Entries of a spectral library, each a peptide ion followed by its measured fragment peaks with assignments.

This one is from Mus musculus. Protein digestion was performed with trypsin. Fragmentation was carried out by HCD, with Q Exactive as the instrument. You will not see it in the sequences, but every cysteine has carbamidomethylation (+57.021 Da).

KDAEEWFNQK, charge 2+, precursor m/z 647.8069
120.081 257 immonium F
129.103 999 y1-H2O
130.066 50
130.087 231 y1-NH3
136.076 124
141.102 122
143.118 113
147.113 262 y1
155.118 63
158.093 146
159.077 120
159.091 88 immonium W
169.098 74
173.129 75
175.119 200
176.021 57
178.054 239
181.061 65
181.097 126
185.165 54
186.124 141
198.088 72
199.108 57
201.088 62
201.124 67
204.135 207
209.093 78
209.576 160
210.025 123
212.103 67
219.150 118
226.120 200 b2-H2O
226.156 57
227.103 65 b2-NH3
231.098 159
240.134 90
244.092 57
244.130 196 b2
258.146 148 y2-NH3
269.124 56
270.144 77
280.129 63
287.139 50
297.156 69 b3-H2O
298.143 73 b3-NH3
315.169 284 b3
316.114 73 int(DAE)
333.177 164
337.149 65
355.160 71
366.966 152
380.199 58
385.151 109
387.153 79
403.161 107
408.976 100
426.200 57 y6(2+)
426.985 97
430.197 99
436.027 55
444.210 51 b4
447.221 365
450.715 96
451.215 158
451.718 210
453.987 118
470.005 80
471.013 198
483.214 81
483.714 115
513.027 227
515.250 95
555.240 62 b5-H2O
577.258 54
594.292 388
595.284 97
615.275 133
630.298 78
638.303 68
638.806 76 precursor-H2O(2+)
639.298 198 precursor-NH3(2+)
673.314 59
701.320 126
721.319 69
727.820 60
764.387 69
774.405 68
780.368 227
804.398 62
848.391 120
851.401 223 y6
962.449 102 y7-H2O
963.439 91 y7-NH3
966.431 57
980.458 113 y7
994.477 96
995.489 99
1050.464 86
1051.489 216 y8
1166.521 310 y9
ID confidence: 99%

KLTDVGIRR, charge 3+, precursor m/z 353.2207
120.081 36
129.103 294
129.113 24 immonium R
130.087 43
136.076 33
142.123 26
143.118 68 int(GI-CO)
147.113 69
149.024 75
158.093 22 y1-NH3
163.039 101
171.077 19
171.114 20 int(GI)
173.129 30
175.119 222 y1
187.109 16
187.145 61 int(LT-CO)
189.088 19 int(TD-CO)
197.129 40 int(LT-H2O)
197.165 88
204.135 18
210.239 34
210.259 22
215.140 37 int(LT)
217.083 39 int(TD)
217.135 20
221.998 35
224.176 25 b2-H2O
225.160 27 b2-NH3
234.144 37
235.977 85
239.624 16
242.187 26 b2
244.166 113
251.001 35
251.168 26 y4(2+)
253.989 18
279.969 26
286.859 27
288.152 25
291.168 84
291.697 16
292.189 33 y5-NH3(2+)
294.157 49
294.991 337
296.096 18
300.701 999 y5(2+)
306.161 30
307.011 72
312.157 31 int(LTD-H2O)
312.841 30
314.194 27 y2-NH3
330.169 36 int(LTD)
330.851 320
331.845 36
335.076 18
344.868 24
347.545 104 precursor-NH3(3+)
358.215 62 y6(2+)
361.686 56
373.172 15 int(TDVG)
386.725 41
390.236 71
399.731 21 y7-H2O(2+)
405.191 71
407.208 21
408.738 486 y7(2+)
422.260 25
423.202 44
427.284 16
433.217 32
435.239 27
441.235 45 b4-NH3
443.266 30
444.295 45
447.761 19
456.276 80 y8-H2O(2+)
458.260 36 b4
461.274 26
465.281 735 y8(2+)
468.250 19
470.278 53
484.299 145 y4-NH3
490.302 20
501.326 58 y4
504.287 17
506.242 20
583.363 50 y5-NH3
591.311 24
600.399 25 y5
605.333 28
698.398 67 y6-NH3
715.419 24 y6
755.435 20
765.777 20
773.446 25
774.440 19
799.445 39 y7-NH3
833.353 16
995.952 20
ID confidence: 99%